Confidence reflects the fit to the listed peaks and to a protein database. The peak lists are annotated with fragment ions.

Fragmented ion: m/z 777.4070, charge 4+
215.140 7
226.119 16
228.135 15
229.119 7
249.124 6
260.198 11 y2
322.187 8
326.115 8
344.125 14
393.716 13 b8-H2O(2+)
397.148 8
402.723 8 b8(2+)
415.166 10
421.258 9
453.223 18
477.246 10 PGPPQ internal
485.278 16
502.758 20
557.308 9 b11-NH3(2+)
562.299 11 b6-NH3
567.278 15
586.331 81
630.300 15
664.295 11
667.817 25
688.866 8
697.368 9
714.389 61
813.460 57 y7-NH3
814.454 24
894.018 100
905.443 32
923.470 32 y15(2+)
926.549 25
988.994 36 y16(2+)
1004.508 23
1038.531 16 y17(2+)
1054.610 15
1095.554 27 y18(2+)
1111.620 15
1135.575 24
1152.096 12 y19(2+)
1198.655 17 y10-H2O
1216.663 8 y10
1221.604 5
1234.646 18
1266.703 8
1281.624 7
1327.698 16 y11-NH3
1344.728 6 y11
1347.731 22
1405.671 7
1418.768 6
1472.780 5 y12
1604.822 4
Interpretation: QAKPGPPQLNVMNQMQQEKELTENILK [90%]
Theoretical neutral mass: 3105.5951 Da
Precursor mass error: +1.2 ppm
Matched intensity: 29%
Cleavages seen: 9 of 26
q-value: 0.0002
Protein: Integrator complex subunit 8 (Ints8, Q80V86)
Residues: 163-189
Species: Mus musculus
Measured neutral mass: 3105.599 Da
Order not shown by the fragments: Q1-Q8, N13-M15, E18-I25, L26-K27

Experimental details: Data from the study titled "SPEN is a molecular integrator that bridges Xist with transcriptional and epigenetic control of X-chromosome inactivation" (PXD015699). The sample was obtained from Mus musculus. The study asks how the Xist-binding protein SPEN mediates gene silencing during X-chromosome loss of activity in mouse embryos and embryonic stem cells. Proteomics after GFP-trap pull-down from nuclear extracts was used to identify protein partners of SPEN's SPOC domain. Recorded for this sample: material: nuclear extract; extract: GFP-trap immunoprecipitate. The digestion used trypsin. Setup: Q Exactive HF-X, HCD.